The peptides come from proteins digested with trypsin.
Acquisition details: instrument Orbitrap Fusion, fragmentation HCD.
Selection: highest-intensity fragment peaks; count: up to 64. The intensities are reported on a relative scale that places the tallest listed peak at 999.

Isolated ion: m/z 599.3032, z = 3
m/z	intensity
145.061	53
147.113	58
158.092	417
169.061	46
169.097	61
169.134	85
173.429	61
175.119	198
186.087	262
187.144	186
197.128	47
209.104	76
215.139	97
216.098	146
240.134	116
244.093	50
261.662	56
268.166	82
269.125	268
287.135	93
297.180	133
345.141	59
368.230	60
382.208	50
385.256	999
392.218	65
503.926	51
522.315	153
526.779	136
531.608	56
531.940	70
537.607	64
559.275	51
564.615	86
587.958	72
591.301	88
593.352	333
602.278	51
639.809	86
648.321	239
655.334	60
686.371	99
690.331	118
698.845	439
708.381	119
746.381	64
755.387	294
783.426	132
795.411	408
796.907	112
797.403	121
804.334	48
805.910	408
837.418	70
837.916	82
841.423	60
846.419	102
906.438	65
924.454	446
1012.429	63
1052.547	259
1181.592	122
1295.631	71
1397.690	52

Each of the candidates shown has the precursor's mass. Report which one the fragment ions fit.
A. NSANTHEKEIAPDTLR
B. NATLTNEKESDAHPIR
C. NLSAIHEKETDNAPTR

Option: B; peptide: NATLTNEKESDAHPIR. Ion types: b and y; matched: 2 for A, 22 for B and 2 for C.

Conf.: 99%
Annotated peaks:
y1 +R: 175.119
y3 +PI: 385.256
y4 +H: 522.315
y4++: 261.662
y5 +A: 593.352
y5++: 297.180
y6 +D: 708.381
y7 +S: 795.411
y8 +E: 924.454
y9 +K: 1052.547
y9++: 526.779
y10 +E: 1181.592
y10++: 591.301
y11 +N: 1295.631
y11++: 648.321
y12++ +T: 698.845
y13++ +L: 755.387
y13+++: 503.926
y14++ +T: 805.910
y14+++: 537.607
y15++ +A: 841.423
b2 +NA: 186.087
b3 +T: 287.135
b11++: 602.278
y3-NH3: 368.230
y8-H2O: 906.438
y11-NH3++: 639.809
y12-NH3++: 690.331
y13-H2O++: 746.381
y14-H2O++: 796.907
y14-NH3++: 797.403
b2-NH3: 169.061
b3-H2O: 269.125
b4-H2O: 382.208
a2: 158.092
TL-CO internal: 187.144
TL-H2O internal: 197.128
AH internal: 209.104
TL internal: 215.139
TN internal: 216.098
NE internal: 244.093
TNE internal: 345.141